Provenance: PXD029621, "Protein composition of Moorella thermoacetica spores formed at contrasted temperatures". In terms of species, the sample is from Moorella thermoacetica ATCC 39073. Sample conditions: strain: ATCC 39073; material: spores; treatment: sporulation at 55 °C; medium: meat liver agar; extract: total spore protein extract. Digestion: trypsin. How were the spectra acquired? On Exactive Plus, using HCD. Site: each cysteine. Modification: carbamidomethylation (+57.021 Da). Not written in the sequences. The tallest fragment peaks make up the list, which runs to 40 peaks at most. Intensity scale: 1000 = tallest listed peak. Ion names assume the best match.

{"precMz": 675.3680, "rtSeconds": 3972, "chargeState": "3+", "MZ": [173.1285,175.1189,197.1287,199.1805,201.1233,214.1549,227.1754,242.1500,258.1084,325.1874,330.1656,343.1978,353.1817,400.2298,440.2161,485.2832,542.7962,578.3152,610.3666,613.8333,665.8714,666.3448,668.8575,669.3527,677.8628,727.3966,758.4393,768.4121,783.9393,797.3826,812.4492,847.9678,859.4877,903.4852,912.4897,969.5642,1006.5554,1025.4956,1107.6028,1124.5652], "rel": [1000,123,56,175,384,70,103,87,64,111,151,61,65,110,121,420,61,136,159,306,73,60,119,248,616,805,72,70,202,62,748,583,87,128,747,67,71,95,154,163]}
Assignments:
175.1189	y1 +R
400.2298	y4 +PGA
969.5642	y10
485.2832	y10(2+)
542.7962	y11(2+) +D
578.3152	y12(2+) +A
613.8333	y13(2+) +A
677.8628	y14(2+) +Q
727.3966	y15(2+) +V
783.9393	y16(2+) +L
812.4492	y17(2+) +G
847.9678	y18(2+) +A
912.4897	y19(2+) +E
201.1233	b2 +SI
330.1656	b3 +E
768.4121	y8-17
668.8575	y14-18(2+)
903.4852	y19-18(2+)
440.2161	b5-18
173.1285	a2
242.1500	internal-AGL
258.1084	internal-EAG
343.1978	internal-AISA
Leading candidate: SIEAGLVQAADAISAARPGAR - 99%
Elemental formula: C85H146N28O29; Mass error: +0.6 ppm; Share of listed intensity explained: 80%; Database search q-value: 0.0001; Residues whose order the peaks leave open: S1-I2, A12-R17, P18-A20
Likely interfering peptide: LIVDLMYEGGIK, 2+, precursor 675.87. Ions: b2 227.1754, y6 666.3448, y7 797.3826, y9 1025.4956, y10 1124.5652